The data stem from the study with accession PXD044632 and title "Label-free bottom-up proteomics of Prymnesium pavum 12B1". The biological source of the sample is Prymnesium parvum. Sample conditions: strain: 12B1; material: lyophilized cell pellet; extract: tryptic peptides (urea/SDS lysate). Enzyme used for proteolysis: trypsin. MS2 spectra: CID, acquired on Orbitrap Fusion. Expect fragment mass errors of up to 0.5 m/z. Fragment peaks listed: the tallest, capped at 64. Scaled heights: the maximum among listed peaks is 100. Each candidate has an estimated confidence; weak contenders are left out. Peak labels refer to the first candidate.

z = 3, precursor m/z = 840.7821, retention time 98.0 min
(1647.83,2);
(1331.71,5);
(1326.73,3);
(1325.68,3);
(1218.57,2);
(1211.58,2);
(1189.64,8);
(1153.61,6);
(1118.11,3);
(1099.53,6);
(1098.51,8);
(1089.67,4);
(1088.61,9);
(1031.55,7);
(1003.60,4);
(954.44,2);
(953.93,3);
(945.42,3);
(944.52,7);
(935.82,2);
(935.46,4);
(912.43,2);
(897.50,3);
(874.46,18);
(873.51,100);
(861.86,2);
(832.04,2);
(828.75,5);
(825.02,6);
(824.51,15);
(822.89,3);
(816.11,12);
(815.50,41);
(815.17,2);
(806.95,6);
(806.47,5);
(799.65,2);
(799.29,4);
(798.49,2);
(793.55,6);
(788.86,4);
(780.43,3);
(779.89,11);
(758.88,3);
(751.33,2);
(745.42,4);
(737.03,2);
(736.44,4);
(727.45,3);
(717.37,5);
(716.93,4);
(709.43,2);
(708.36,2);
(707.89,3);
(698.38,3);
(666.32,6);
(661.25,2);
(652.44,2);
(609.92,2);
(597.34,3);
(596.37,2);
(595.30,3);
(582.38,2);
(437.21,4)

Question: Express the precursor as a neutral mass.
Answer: Multiplying (m/z − 1.00728) by 3 gives a neutral mass of 2519.324 Da.

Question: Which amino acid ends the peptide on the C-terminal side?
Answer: Lysine (K).

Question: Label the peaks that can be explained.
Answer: y(9)++ at 437.21, y(13)++ at 595.30, b(6)-NH3 at 597.34, b(11)++ at 609.92, b(12)++ at 666.32, b(7)-H2O at 709.43, b(13)++ at 716.93, b(7) at 727.45, b(15)-H2O++ at 779.89, b(15)++ at 788.86, y(16)++ at 793.55, b(8) at 798.49, b(16)-H2O++ at 815.50, b(16)++ at 824.51, y(9) at 873.51, y(9) isotope at 874.46, y(18)++ at 897.50, b(9) at 935.46, y(10) at 944.52, y(10) isotope at 945.42, y(19)++ at 953.93, y(20)++ at 1003.60, y(11) at 1031.55, y(12) at 1088.61, y(12) isotope at 1089.67, y(22)++ at 1118.11, y(23)++ at 1153.61, y(13) at 1189.64, b(11) at 1218.57, b(12) at 1331.71, b(16) at 1647.83

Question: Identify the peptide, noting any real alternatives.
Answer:
#1 LTATQVLAHPWITGSAPDTSLAAAK: 0.99

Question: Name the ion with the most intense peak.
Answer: m/z 873.51, ion y(9), the last 9 residues (PDTSLAAAK), charge 1+.

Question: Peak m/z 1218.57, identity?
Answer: The identity of the m/z 1218.57 peak is b(11): the first 11 residues (LTATQVLAHPW), charge 1+.

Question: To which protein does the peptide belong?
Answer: Protein kinase domain-containing protein (AB1Y20_015708, A0AB34K279), residues 258 to 282.